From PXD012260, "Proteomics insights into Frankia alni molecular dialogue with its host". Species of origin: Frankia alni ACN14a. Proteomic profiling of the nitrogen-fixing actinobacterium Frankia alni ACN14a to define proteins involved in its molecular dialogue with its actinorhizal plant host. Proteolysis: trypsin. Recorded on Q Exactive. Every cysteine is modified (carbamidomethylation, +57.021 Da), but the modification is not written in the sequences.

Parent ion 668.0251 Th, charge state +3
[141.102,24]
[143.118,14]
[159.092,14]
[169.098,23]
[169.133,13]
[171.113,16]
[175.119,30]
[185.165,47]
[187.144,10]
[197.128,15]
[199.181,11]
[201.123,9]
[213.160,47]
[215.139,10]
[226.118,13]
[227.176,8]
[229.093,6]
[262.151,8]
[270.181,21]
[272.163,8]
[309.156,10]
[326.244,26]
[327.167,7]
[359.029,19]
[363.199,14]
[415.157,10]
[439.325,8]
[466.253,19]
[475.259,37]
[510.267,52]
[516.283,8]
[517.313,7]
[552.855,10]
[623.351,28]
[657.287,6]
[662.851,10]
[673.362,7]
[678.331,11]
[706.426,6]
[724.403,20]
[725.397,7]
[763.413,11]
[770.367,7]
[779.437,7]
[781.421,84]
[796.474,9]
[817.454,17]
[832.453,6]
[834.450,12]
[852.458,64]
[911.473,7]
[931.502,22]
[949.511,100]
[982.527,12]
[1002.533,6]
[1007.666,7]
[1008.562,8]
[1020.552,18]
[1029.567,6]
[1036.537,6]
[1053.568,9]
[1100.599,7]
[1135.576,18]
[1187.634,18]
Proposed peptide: LVLLENNADAPAGTLFTSR
Reliability: 0.99
Modified residues: none
Molecular formula: C88H144N24O29
Error: +0.2 ppm
Explained intensity: 75%
Backbone bonds with an ion: 14 of 18
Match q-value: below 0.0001
Protein match: Glutathionylspermidine synthase pre-ATP-grasp-like domain-containing protein (FRAAL4660, Q0RGT4)
Residues: 113-131
Organism: Frankia alni
Assigned peaks:
- AP-CO internal, 141.102
- AP internal, 169.098
- y1+, 175.119
- a2+, 185.165
- TL-CO internal, 187.144
- TL-H2O internal, 197.128
- LL-CO internal, 199.181
- b2+, 213.160
- TL internal, 215.139
- PAG internal, 226.118
- LL internal, 227.176
- NN internal, 229.093
- y2+, 262.151
- GTL internal, 272.163
- b3+, 326.244
- PAGT internal, 327.167
- y3+, 363.199
- NNAD internal, 415.157
- b4+, 439.325
- y9-H2O++, 466.253
- y9++, 475.259
- y4+, 510.267
- y5+, 623.351
- y6+, 724.403
- y7-H2O+, 763.413
- b7-NH3+, 779.437
- y7+, 781.421
- y8-H2O+, 834.450
- y8+, 852.458
- y9-H2O+, 931.502
- y9+, 949.511
- b9+, 982.527
- y10-H2O+, 1002.533
- y10+, 1020.552
- b10-NH3+, 1036.537
- b10+, 1053.568
- y11+, 1135.576
Probable second peptide in the scan: GLVVPVIHSAGDLNLTGLAR [z=3] - b2+ 171.113, b3+ 270.181, y5+ 517.313, y10+ 1029.567, y11+ 1100.599, y12+ 1187.634